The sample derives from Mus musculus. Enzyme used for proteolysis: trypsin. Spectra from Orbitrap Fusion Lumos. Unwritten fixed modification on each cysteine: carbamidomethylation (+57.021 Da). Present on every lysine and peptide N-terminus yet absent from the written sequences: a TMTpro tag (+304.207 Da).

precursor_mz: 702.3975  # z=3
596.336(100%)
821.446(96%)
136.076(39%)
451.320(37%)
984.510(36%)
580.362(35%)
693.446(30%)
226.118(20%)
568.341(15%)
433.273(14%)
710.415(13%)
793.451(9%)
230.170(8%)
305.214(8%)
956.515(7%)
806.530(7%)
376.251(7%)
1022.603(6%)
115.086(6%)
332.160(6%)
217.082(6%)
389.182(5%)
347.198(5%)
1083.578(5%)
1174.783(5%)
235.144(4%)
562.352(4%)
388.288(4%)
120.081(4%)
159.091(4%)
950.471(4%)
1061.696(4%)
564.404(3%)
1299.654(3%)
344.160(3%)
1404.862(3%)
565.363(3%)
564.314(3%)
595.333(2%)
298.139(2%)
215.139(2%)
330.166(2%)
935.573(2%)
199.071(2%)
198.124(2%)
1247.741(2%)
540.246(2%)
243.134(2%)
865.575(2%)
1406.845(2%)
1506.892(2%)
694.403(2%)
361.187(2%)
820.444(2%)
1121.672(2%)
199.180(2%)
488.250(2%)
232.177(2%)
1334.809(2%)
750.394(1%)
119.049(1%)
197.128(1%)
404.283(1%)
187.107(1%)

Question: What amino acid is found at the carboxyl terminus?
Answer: Lysine (K).

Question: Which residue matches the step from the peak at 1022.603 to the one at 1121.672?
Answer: gap=99.069; residue=valine (V); residue mass=99.068

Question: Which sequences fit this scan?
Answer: AGYPQYVSEILEK (99%)

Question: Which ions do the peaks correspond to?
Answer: imm Y = 136.076; internal VS = 187.107; internal PQ-CO = 198.124; internal SE-H2O = 199.071; internal EI-CO = 215.139; internal SE = 217.082; internal PQ = 226.118; internal EI = 243.134; whole tag = 305.214; internal SEI = 330.166; b1 = 376.251; internal YPQ = 389.182; b2 = 433.273; y1 = 451.320; internal PQYV = 488.250; y2-H2O = 562.352; a3 = 568.341; y2 = 580.362; b3 = 596.336; y3 = 693.446; a5 = 793.451; y4 = 806.530; b5 = 821.446; y5 = 935.573; a6 = 956.515; b6 = 984.510; y6 = 1022.603; b7 = 1083.578; y7 = 1121.672; b9 = 1299.654